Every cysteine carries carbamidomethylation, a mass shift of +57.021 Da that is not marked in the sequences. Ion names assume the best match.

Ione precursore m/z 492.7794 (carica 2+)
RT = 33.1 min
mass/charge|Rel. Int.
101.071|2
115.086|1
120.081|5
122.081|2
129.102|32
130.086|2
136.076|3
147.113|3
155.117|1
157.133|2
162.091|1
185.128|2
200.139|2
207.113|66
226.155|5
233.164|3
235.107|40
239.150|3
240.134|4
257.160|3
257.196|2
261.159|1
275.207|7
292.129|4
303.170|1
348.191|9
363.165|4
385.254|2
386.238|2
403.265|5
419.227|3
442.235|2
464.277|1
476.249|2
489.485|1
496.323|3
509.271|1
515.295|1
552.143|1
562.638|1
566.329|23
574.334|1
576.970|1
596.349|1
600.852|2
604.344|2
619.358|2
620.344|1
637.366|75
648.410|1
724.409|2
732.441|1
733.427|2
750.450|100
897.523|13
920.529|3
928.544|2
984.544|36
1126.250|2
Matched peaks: 101.071 = Q immonium; 120.081 = F immonium; 129.102 = y1-H2O; 130.086 = y1-NH3; 136.076 = Y immonium; 147.113 = y1; 157.133 = int(IA-CO); 185.128 = int(IA); 207.113 = a2; 233.164 = int(FI-CO); 235.107 = b2; 257.160 = int(QK); 257.196 = y2-H2O; 261.159 = int(FI); 275.207 = y2; 292.129 = int(YQ); 348.191 = b3; 363.165 = int(AYQ); 385.254 = y3-H2O; 386.238 = y3-NH3; 403.265 = y3; 419.227 = b4; 476.249 = int(IAYQ); 566.329 = y4; 620.344 = y5-NH3; 637.366 = y5; 733.427 = y6-NH3; 750.450 = y6; 897.523 = y7; 984.544 = parent
Assignment: SFIAYQKK
Est. probability: 0.99
Modifications: none | Theoretical neutral mass: 983.5440 Da | Precursor mass error: +0.2 ppm | Source protein: CD99 antigen (CD99, P14209) | Species: Homo sapiens | Precursor neutral mass: 983.544 Da | Order taken from the database: none

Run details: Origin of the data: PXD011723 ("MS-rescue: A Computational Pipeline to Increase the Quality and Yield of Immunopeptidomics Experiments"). organism=Homo sapiens. A protease was not used on the sample before the peptides were measured. Instrument | Orbitrap Fusion Lumos.